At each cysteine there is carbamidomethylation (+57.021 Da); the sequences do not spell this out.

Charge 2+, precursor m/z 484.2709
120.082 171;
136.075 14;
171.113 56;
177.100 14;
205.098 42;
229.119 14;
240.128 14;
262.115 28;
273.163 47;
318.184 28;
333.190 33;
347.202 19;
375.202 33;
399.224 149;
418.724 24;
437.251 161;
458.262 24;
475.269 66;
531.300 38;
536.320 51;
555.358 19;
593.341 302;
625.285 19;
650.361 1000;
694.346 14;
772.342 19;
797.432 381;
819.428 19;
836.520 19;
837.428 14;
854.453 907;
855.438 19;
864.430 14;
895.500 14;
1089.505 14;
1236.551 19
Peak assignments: 650.36 y6; 854.45 y8; 797.43 y7; 593.34 y5; 120.08 imm(F); 437.25 y3; 399.22 y7^2; 475.27 precursor-H2O^2; 171.11 b2; 536.32 y4; 205.10 internal GF; 531.30 b6; 375.20 b4; 318.18 b3; 136.08 imm(Y); 837.43 y8-NH3
Putative peptide: LGFGGVYVR (0.99)
Modified residues: none | Molecular formula: C46H70N12O11 | Calculated mass: 966.5287 Da | Error: -1.5 ppm | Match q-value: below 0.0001

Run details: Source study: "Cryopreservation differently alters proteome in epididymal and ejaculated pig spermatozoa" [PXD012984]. The analysed material came from Sus scrofa domesticus. Conditions of this sample: material: spermatozoa. Proteins were digested with trypsin. Instrument | TripleTOF 5600.